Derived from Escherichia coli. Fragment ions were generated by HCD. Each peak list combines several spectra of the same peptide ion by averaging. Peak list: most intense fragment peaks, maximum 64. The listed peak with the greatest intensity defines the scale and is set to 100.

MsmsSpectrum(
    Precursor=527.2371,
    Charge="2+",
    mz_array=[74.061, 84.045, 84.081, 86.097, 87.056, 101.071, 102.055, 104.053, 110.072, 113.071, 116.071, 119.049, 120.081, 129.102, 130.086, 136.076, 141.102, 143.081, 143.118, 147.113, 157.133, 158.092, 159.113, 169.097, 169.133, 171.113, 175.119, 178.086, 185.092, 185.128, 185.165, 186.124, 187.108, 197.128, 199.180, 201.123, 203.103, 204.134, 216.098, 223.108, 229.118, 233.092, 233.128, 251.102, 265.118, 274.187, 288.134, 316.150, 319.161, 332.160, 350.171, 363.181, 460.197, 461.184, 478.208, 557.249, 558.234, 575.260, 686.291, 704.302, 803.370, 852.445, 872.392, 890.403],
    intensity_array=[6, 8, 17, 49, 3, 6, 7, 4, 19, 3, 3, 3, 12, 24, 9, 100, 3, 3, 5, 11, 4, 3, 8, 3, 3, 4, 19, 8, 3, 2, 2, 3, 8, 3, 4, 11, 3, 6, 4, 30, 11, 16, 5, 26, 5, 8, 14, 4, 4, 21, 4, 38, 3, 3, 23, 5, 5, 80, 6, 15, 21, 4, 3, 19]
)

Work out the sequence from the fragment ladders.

The 2+ precursor at m/z 527.2371 corresponds to a neutral mass of 1052.460 Da.

We read the y series from the C-terminus, starting from water plus a proton (19.018):
y1 175.119: +156.101 = R
y3 363.181: +188.062 = a gap that may be G + M, or S + T (this step gives no order)
y4 478.208: +115.027 = perhaps D
y5 575.260: +97.052 = P
y6 704.302: +129.042 = E
y7 803.370: +99.068 = V
y8 890.403: +87.033 = S
Gap between the last y ion and the whole peptide (MH+): 163.06 = Y

b series from the N-terminal end, starting value H+ (1.007):
b2 251.102: +250.095 = a gap that may be C + F, or S + Y (this step gives no order)
b3 350.171: +99.069 = V

Result: YSVEP{115.027}{188.062}R, incomplete where a mass is shown.

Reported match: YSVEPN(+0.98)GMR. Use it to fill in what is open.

115.027: N(+0.98), 115.027 by calculation
188.062: GM, 188.062 by calculation
The whole peptide comes to 1052.460 Da, against 1052.460 measured.

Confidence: 99%
Assigned peaks: imm(E-H2O) (84.05), imm(E) (102.06), imm(M) (104.05), imm(Y) (136.08), y_1-NH3 (158.09), int SV-CO (159.11), int SV-H2O (169.10), y_1 (175.12), int SV (187.11), int VE-CO (201.12), a_2 (223.11), int VE (229.12), b_2-H2O (233.09), b_2 (251.10), y_5++ (288.13), int SVE (316.15), b_3-H2O (332.16), b_3 (350.17), y_3 (363.18), y_4-H2O (460.20), y_4-NH3 (461.18), y_4 (478.21), y_5 (575.26), y_6-H2O (686.29), y_6 (704.30), y_7 (803.37), y_8-H2O (872.39), y_8 (890.40)